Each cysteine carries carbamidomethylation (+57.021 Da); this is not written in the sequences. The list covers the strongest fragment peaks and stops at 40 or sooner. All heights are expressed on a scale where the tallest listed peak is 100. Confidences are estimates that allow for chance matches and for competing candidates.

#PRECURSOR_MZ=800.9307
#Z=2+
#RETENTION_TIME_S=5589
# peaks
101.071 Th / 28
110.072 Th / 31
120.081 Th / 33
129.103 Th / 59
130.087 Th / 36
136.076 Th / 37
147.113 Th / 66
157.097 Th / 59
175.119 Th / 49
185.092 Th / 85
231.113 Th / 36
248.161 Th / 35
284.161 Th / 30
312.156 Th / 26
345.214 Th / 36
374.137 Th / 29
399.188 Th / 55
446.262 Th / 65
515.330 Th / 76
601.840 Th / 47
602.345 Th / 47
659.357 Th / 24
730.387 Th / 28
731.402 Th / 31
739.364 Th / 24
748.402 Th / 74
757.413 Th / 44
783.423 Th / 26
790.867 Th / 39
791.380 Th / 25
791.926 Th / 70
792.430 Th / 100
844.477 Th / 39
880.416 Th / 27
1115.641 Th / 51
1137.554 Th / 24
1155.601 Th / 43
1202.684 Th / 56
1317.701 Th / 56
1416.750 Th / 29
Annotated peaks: 147.11 [y1 +K], 248.16 [y2 +T], 446.26 [y4 +PT], 731.40 [y6 +RE], 1115.64 [y10], 1202.68 [y11 +S], 601.84 [y11^2+], 1317.70 [y12 +D], 659.36 [y12^2+], 757.41 [y14^2+ +PV], 185.09 [b2 +SP], 284.16 [b3 +V], 399.19 [b4 +D], 1155.60 [b11], 129.10 [y1-18], 130.09 [y1-17], 739.36 [b8-18], 157.10 [a2], 791.93 [p-18^2+], 312.16 [internal-PVD], 602.35 [y11^2+ M+1], 792.43 [p-18^2+ M+1]
Top hit: SPVDSGTILREPTTK (firm, 99%)
Chemical formula: C68H117N19O25; Calculated monoisotopic mass: 1599.8468 Da; Order not fixed by the main ion series: G6-L9, R10-E11, P12-T13

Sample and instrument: This sample is of Homo sapiens origin. Conditions of this sample: material: cell line; strain: A2780. Protein cleavage by trypsin. Fragmentation was done with HCD.